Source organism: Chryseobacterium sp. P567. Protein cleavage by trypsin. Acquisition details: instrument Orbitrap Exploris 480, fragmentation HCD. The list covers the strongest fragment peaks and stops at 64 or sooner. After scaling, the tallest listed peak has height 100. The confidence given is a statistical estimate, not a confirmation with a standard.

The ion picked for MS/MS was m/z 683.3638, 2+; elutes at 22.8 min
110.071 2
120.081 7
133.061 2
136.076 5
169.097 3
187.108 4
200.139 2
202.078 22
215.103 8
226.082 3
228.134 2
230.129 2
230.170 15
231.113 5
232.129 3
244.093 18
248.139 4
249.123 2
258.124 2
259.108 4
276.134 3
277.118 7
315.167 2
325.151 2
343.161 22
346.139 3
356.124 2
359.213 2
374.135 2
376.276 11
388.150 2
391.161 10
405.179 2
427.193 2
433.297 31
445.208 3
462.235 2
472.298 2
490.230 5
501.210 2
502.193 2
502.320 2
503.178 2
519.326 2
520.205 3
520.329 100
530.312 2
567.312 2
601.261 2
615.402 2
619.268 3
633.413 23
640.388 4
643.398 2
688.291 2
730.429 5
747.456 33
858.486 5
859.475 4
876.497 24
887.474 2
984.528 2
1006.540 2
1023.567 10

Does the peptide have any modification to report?
Yes, specifically a TMT 6/10/11-plex tag on K10.

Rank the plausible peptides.
1. VDQFENISGK[TMT6plex] [confident]

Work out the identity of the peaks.
376.276 y_1 +K[TMT6plex] | 433.297 y_2 +G | 520.329 y_3 +S | 633.413 y_4 +I | 747.456 y_5 +N | 876.497 y_6 +E | 1023.567 y_7 +F | 215.103 b_2 +VD | 343.161 b_3 +Q | 490.230 b_4 +F | 619.268 b_5 +E | 502.320 y_3-H2O | 615.402 y_4-H2O | 730.429 y_5-NH3 | 858.486 y_6-H2O | 859.475 y_6-NH3 | 1006.540 y_7-NH3 | 567.312 y_8-H2O++ | 325.151 b_3-H2O | 601.261 b_5-H2O | 187.108 a_2 | 315.167 a_3 | 462.235 a_4 | 200.139 internal-NI-CO | 228.134 internal-NI | 244.093 internal-DQ | 248.139 internal-QF-CO | 249.123 internal-FE-CO | 259.108 internal-FE-H2O | 276.134 internal-QF | 277.118 internal-FE | 391.161 internal-DQF | 405.179 internal-QFE | 520.205 internal-DQFE | 120.081 Imm-F | 230.170 whole tag

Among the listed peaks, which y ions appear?
y1, y2, y3, y4, y5, y6 and y7.

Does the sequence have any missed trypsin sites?
None present.